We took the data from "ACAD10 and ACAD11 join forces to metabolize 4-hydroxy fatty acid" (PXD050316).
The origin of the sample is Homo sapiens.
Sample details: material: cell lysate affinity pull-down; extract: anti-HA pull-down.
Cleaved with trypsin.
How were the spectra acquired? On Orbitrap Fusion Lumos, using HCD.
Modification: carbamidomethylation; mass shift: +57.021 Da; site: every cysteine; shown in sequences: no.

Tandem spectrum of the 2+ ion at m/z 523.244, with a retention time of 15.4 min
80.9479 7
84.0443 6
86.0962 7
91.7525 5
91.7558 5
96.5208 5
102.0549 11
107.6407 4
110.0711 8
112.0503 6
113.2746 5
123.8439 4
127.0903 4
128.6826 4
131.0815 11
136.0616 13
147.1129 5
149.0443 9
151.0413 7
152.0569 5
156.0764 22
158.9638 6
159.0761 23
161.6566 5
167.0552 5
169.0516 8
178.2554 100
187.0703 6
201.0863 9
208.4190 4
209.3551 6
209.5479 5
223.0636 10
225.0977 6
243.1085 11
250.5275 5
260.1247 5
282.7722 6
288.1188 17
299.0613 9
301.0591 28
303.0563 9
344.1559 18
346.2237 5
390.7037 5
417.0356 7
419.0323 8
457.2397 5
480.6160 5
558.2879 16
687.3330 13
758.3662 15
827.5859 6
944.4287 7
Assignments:
ion	m/z
Imm-E-H2O	84.0443
Imm-L/I	86.0962
Imm-E	102.0549
Imm-H	110.0711
a2	131.0815
y1	156.0764
b2	159.0761
y2-H2O	225.0977
y2	243.1085
a3	260.1247
b3	288.1188
y3	344.1559
y4	457.2397
y5	558.2879
y6	687.3330
y7	758.3662
y9	944.4287
Interpretation: TGEAETITSH - 0.99
Modified residues: none
Intensity explained: 37%
Protein match: ER lumen protein-retaining receptor 1 (KDELR1, P24390)
Position in protein: 141-150
Organism: Homo sapiens
Specificity: one end was not made by the enzyme
Residues whose order the peaks leave open: none